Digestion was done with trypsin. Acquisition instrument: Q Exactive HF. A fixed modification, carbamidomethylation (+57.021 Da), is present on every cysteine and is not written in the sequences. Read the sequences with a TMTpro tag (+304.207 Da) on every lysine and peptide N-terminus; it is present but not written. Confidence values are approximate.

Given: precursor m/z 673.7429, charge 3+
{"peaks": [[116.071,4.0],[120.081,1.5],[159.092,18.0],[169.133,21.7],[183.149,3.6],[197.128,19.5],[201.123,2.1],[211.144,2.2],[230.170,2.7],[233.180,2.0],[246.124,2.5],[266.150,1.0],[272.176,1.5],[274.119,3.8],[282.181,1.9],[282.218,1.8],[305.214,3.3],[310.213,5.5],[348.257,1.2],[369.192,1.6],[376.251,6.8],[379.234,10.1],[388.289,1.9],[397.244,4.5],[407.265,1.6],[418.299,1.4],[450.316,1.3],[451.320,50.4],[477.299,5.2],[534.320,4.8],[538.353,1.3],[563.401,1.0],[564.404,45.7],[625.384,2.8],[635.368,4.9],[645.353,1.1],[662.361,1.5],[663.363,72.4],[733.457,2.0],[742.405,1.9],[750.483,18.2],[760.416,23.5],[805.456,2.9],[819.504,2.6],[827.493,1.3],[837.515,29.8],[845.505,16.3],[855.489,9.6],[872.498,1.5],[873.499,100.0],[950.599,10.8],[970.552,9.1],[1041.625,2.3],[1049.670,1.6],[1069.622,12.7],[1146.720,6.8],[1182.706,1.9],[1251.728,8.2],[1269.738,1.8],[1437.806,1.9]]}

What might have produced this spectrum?
ATGEPLPVISWLK (confidence 99%)

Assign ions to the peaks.
451.320 [y1], 564.404 [y2], 750.483 [y3], 837.515 [y4], 950.599 [y5], 1049.670 [y6], 1146.720 [y7], 376.251 [b1], 477.299 [b2], 534.320 [b3], 663.363 [b4], 760.416 [b5], 873.499 [b6], 970.552 [b7], 1069.622 [b8], 1182.706 [b9], 1269.738 [b10], 733.457 [y3-17], 819.504 [y4-18], 645.353 [b4-18], 742.405 [b5-18], 855.489 [b6-18], 1251.728 [b10-18], 1437.806 [b11-18], 348.257 [a1], 635.368 [a4], 845.505 [a6], 1041.625 [a8], 169.133 [internal PV-28], 183.149 [internal PL-28], 197.128 [internal PV], 201.123 [internal IS], 211.144 [internal PL], 246.124 [internal SW-28], 274.119 [internal SW], 310.213 [internal LPV], 397.244 [internal PVIS], 407.265 [internal PLPV], 159.092 [immonium W], 305.214 [tag ion]

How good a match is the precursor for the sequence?
The calculated m/z is 673.7427, so the error is +0.4 ppm.

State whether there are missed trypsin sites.
There are none.

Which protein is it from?
Roundabout guidance receptor 2 (Robo2, A0ABK0LCL0), residues 441 to 453.